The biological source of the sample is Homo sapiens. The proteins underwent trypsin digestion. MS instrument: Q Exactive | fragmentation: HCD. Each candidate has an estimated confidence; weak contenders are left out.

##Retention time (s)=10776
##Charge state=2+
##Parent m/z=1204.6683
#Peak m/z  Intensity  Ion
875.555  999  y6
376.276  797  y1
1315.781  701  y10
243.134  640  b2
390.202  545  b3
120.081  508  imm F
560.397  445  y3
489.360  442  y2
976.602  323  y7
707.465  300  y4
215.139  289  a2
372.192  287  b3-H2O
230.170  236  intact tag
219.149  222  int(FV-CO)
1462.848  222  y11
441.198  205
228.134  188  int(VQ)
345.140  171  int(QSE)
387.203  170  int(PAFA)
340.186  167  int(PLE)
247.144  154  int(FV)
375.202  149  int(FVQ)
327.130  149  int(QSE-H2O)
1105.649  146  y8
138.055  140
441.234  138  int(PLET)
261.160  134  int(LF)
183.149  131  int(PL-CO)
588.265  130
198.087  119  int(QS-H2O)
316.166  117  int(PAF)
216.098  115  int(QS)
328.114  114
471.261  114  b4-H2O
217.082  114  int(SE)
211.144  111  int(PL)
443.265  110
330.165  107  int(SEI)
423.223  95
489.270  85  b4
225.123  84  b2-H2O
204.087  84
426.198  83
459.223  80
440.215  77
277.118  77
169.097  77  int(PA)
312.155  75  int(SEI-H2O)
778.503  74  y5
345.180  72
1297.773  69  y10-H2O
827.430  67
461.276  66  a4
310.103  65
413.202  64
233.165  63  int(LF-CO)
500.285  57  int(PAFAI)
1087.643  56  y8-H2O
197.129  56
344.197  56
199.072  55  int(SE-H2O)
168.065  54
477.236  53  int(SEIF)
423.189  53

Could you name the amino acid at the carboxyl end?
K = lysine.

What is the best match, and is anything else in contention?
ELFVQSEIFPLETPAFAIK(+229.16)
Estimated confidence: 99%

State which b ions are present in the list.
b2, b3 and b4.

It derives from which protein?
GMP synthase [glutamine-hydrolyzing] (GMPS, P49915), residues 47 to 65.